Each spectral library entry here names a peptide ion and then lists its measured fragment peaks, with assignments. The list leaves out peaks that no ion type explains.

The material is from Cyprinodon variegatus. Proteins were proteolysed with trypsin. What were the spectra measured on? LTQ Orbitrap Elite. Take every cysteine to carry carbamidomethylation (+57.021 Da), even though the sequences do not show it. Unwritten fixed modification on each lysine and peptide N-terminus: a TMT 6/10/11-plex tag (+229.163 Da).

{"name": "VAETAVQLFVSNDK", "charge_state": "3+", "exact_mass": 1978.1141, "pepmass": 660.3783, "ms2": [[101.071, 23, "imm Q"], [120.081, 44, "imm F"], [230.170, 63, "tag ion"], [376.276, 51, "y1"], [400.276, 17, "b2"], [529.319, 20, "b3"], [630.368, 30, "b4"], [692.378, 27, "y4"], [701.401, 100, "b5"], [800.471, 49, "b6"], [928.529, 24, "b7"]]}
Conf.: 0.99

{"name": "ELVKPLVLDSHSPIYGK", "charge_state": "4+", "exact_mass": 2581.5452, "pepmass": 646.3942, "ms2": [[110.071, 56, "imm H"], [136.076, 10, "imm Y"], [230.170, 49, "tag ion"], [359.213, 7, "b1"], [376.276, 14, "y1"], [433.297, 27, "y2"], [596.361, 66, "y3"], [709.439, 14, "y4"], [776.988, 6, "b10^2"], [806.500, 31, "y5"], [893.531, 11, "y6"], [928.624, 42, "b4"], [1138.757, 36, "b6"], [1237.830, 47, "b7"], [1350.913, 19, "b8"], [1465.943, 100, "b9"]]}
Conf.: 0.99